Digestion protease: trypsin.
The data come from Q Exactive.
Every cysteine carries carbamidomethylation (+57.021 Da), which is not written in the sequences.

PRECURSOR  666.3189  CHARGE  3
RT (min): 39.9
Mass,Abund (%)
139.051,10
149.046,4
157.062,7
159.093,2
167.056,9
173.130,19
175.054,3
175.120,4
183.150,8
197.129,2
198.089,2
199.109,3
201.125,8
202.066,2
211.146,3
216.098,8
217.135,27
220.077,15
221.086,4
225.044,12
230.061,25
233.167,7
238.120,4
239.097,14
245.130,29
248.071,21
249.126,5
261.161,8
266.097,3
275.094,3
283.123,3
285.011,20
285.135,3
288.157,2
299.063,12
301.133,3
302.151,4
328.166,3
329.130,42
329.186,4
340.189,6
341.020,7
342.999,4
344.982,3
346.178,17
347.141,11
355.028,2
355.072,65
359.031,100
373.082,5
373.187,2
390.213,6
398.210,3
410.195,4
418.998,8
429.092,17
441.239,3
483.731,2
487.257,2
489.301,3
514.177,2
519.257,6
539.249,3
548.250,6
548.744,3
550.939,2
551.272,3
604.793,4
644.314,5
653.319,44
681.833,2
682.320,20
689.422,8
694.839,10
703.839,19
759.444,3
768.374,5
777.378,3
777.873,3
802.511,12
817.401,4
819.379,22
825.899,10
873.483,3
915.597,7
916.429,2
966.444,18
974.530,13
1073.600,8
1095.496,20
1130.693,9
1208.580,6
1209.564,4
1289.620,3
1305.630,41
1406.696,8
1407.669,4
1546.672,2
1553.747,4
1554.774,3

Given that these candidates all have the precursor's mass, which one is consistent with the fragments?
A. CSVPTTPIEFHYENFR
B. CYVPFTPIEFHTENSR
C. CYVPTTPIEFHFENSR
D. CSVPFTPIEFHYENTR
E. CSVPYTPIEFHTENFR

D
Matches among the b and y ions: 6 for A, 1 for B, 3 for C, 20 for D and 7 for E.

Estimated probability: 99%
Peak identities:
y10++ 653.319
b3-H2O+ 329.130
y10+ 1305.630
b2-H2O+ 230.061
y6+ 819.379
b2+ 248.071
y5+ 682.320
y8+ 1095.496
y11++ 703.839
y7+ 966.444
int PFT 346.178
a2+ 220.077
b3+ 347.141
y11-H2O++ 694.839
y13++ 825.899
y4+ 519.257
y8++ 548.250
int PIE 340.189
y9+ 1208.580
y3+ 390.213
y12-H2O++ 768.374
y10-H2O++ 644.314
y6++ 410.195
y9++ 604.793
y1+ 175.120
y12+ 1553.747
y12++ isotope 777.873
y13+++ isotope 551.272
y12++ 777.378
y8-H2O++ 539.249
int PFT-H2O 328.166
int TPIE 441.239
y13+++ 550.939
y7++ 483.731
y3-NH3+ 373.187
int PIEF 487.257
Likely interfering peptide: TVSQIISLQTLK, 2+, precursor 665.91. Ions: b2+ 201.125, b3+ 288.157, y6+ 689.422, y7+ 802.511, y8+ 915.597, y10+ 1130.693